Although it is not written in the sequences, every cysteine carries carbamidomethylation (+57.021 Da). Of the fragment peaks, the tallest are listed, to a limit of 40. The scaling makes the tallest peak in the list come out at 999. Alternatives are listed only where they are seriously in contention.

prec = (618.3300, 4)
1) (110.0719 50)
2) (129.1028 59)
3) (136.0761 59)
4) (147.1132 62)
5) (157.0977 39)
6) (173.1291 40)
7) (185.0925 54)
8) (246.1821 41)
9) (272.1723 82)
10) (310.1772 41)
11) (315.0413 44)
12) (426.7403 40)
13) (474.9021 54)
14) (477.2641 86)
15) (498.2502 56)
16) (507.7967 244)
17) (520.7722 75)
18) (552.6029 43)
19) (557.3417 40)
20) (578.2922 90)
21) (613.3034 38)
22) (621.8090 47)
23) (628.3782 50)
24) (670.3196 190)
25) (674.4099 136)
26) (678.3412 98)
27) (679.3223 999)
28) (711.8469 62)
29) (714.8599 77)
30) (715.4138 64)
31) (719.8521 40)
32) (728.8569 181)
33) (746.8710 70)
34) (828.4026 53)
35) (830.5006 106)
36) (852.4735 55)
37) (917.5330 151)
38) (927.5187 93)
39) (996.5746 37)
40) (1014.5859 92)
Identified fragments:
ion	m/z
b13++	679.3223
y10++	507.7967
b13-H2O++	670.3196
b14++	728.8569
y9	917.5330
y6	674.4099
y8	830.5006
y10	1014.5859
b11++	578.2922
b9++	477.2641
b7	715.4138
y1	147.1132
y1-H2O	129.1028
b8	852.4735
PS internal	185.0925
b6	628.3782
Imm-H	110.0719
b12++	621.8090
y2	246.1821
b14-H2O++	719.8521
b8++	426.7403
y3++	173.1291
b5	557.3417
GV internal	157.0977
y10-H2O	996.5746
Putative IDs:
1. RVTTVASHTSDSDVPSGVTEVVVK, probable
Modifications: none
Elemental formula: C104H176N30O39
Error: +8.0 ppm
Matched intensity: 76%
Organism: Homo sapiens

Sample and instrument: The origin of the sample is Homo sapiens. The data were collected using HCD fragmentation.